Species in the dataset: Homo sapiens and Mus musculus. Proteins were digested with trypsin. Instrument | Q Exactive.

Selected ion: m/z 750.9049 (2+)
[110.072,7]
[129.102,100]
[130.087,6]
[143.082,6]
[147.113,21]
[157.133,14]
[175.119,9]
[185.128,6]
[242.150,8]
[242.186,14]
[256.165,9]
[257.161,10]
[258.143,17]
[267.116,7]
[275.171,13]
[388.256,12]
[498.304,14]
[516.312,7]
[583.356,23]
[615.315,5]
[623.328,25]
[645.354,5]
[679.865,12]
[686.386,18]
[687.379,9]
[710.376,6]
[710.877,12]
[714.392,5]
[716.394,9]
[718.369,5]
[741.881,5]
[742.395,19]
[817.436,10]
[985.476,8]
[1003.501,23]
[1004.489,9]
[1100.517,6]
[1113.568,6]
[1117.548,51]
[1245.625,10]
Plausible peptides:
- AALKNGETAEQLQK (confidence 0.99)
Mods: none | Molecular formula: C63H109N19O23 | Theoretical neutral mass: 1499.7944 Da | Error: +0.6 ppm | Cleavages seen: 11 of 13 | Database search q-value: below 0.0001 | Protein: Protein mono-ADP-ribosyltransferase PARP4 (PARP4, Q9UKK3) | Residues whose order the peaks leave open: G6-E7
Ion assignments:
[110.072,7] (?)
[129.102,100] (y1-H2O)
[130.087,6] (y1-NH3)
[143.082,6] (b2)
[147.113,21] (y1)
[157.133,14] (internal AL-CO)
[175.119,9] (?)
[185.128,6] (internal AL)
[242.150,8] (internal QL)
[242.186,14] (internal LK)
[256.165,9] (b3)
[257.161,10] (y2-H2O)
[258.143,17] (y2-NH3)
[267.116,7] (?)
[275.171,13] (y2)
[388.256,12] (y3)
[498.304,14] (b5)
[516.312,7] (y4)
[583.356,23] (?)
[615.315,5] (?)
[623.328,25] (y11 2+)
[645.354,5] (y5)
[679.865,12] (y12 2+)
[686.386,18] (?)
[687.379,9] (?)
[710.376,6] (?)
[710.877,12] (?)
[714.392,5] (?)
[716.394,9] (y6)
[718.369,5] (?)
[741.881,5] (?)
[742.395,19] (parent-NH3 2+)
[817.436,10] (y7)
[985.476,8] (b10)
[1003.501,23] (y9)
[1004.489,9] (?)
[1100.517,6] (y10-NH3)
[1113.568,6] (b11)
[1117.548,51] (y10)
[1245.625,10] (y11)